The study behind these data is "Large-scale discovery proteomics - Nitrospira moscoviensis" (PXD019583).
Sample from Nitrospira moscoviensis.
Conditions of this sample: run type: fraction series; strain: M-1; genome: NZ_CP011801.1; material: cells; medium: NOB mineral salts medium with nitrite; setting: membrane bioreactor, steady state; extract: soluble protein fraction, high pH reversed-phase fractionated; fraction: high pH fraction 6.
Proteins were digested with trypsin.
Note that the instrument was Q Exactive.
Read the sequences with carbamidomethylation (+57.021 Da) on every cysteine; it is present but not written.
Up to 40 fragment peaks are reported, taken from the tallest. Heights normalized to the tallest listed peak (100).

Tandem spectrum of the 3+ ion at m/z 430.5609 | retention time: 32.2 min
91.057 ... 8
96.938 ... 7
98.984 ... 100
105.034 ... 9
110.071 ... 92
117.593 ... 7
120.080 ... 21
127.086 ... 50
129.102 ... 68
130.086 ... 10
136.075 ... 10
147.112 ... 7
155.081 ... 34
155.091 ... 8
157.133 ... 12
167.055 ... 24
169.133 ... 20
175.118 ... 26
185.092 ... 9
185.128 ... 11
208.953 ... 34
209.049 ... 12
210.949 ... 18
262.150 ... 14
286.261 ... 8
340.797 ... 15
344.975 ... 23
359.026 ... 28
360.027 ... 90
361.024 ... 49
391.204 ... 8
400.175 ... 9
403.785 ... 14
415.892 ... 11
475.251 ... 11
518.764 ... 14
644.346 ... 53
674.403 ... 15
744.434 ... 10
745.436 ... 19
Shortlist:
#1 GPVSPAHPVWSR, probability 99%
Mods: none
Formula: C59H88N18O15
Cleavages seen: 7 of 11
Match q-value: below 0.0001
Species: Nitrospira moscoviensis
Fragment matches: 175.12 y1, 262.15 y2, 644.35 y5, 391.20 y6^2, 475.25 y8^2, 518.76 y9^2, 155.08 b2, 127.09 a2, 110.07 H immonium